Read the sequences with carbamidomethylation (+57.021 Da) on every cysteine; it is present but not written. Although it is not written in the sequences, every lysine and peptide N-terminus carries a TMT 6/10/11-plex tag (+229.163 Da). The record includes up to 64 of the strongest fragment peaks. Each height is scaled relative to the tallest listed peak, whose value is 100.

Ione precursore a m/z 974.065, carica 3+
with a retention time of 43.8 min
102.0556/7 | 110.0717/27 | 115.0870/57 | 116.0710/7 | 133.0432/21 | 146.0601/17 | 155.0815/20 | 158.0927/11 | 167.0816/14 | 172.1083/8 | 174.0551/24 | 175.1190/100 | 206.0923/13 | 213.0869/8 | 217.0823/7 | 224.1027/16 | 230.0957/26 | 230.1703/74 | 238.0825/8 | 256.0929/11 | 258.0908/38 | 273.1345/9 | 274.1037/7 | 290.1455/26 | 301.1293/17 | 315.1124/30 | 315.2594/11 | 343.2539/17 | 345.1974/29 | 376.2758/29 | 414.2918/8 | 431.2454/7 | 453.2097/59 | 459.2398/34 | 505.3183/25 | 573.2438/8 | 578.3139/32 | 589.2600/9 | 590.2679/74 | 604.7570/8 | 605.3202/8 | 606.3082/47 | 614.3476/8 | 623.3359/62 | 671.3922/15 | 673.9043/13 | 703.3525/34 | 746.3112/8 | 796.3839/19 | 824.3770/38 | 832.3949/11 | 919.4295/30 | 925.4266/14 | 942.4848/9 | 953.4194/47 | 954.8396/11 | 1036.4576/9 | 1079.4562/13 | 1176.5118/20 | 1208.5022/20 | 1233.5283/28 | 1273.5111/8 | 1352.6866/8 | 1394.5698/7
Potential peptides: {"DNFW(diox)EM(ox)GDTGPCGPCSEIHYDR": "likely, 80%", "DNFW(diox)EMGDTGP(ox)CGPCSEIHYDR": "long shot, 10%"}
Source protein: Alanine--tRNA ligase, cytoplasmic (Aars1, Q8BGQ7)
Organism: Mus musculus
What each peak is under the best match:
m/z 102.06: immonium E
m/z 110.07: immonium H
m/z 133.04: immonium C(cam)
m/z 155.08: internal GP
m/z 158.09: y1-NH3
m/z 175.12: y1
m/z 217.08: internal DT
m/z 230.10: internal PC-CO
m/z 230.17: intact tag
m/z 256.09: internal GDT-H2O
m/z 258.09: internal PC
m/z 273.13: internal HY-CO
m/z 274.10: internal GDT
m/z 290.15: y2
m/z 301.13: internal HY
m/z 315.11: internal GPC
m/z 345.20: b1
m/z 431.25: a2
m/z 453.21: y3
m/z 459.24: b2
m/z 573.24: y4-NH3
m/z 578.31: a3
m/z 590.27: y4
m/z 606.31: b3
m/z 703.35: y5
m/z 796.38: a4
m/z 824.38: b4
m/z 832.39: y6
m/z 919.43: y7
m/z 925.43: a5
m/z 953.42: b5
m/z 1036.46: b6-CH4SO
m/z 1079.46: y8
m/z 1176.51: y9
m/z 1208.50: b8-CH4SO
m/z 1233.53: y10

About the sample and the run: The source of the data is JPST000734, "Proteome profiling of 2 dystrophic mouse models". Taxonomy: Mus musculus. Peptides were generated by digestion with trypsin. The instrument was Q Exactive, and the fragmentation method was HCD.